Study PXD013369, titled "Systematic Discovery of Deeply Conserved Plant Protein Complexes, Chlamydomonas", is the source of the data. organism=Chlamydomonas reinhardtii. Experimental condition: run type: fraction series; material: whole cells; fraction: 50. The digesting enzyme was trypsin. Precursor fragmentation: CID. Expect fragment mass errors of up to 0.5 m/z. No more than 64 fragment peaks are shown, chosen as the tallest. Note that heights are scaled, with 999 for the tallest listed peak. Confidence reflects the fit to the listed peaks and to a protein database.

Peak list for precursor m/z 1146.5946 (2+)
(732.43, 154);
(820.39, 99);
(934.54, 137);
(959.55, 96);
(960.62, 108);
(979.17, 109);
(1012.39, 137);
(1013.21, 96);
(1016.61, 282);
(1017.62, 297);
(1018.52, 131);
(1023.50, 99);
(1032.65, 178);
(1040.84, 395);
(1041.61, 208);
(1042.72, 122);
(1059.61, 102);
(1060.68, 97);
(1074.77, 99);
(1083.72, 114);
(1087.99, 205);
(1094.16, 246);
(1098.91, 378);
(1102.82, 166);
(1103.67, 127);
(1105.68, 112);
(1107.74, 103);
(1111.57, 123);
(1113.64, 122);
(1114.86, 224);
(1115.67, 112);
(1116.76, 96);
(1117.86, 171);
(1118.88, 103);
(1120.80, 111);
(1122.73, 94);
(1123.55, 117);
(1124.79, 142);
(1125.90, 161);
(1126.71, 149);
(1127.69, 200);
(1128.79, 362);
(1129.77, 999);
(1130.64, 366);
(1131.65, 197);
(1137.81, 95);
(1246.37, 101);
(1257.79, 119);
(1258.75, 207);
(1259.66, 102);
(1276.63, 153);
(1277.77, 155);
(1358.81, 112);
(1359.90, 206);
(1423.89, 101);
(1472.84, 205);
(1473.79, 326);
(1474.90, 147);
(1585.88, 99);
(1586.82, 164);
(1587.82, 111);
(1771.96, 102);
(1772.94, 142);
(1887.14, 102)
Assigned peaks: 732.43 y6; 820.39 b8; 934.54 b9; 959.55 y8; 1016.61 y9; 1017.62 b10-H2O; 1040.84 y19(2+); 1127.69 y10-NH3; 1137.81 p-H2O(2+); 1257.79 y11; 1258.75 b12-H2O; 1276.63 b12; 1277.77 b12 M+1; 1358.81 y12; 1472.84 y13; 1585.88 y14; 1771.96 y16
Candidate: VLGHNGEINTLQGNLNWVASR
Conf.: firm, 99%
Mods: none
Formula: C99H158N32O31
Error: -1.1 ppm
Explained intensity: 26%
Cleavages seen: 9 of 20
Neutral mass: 2291.175 Da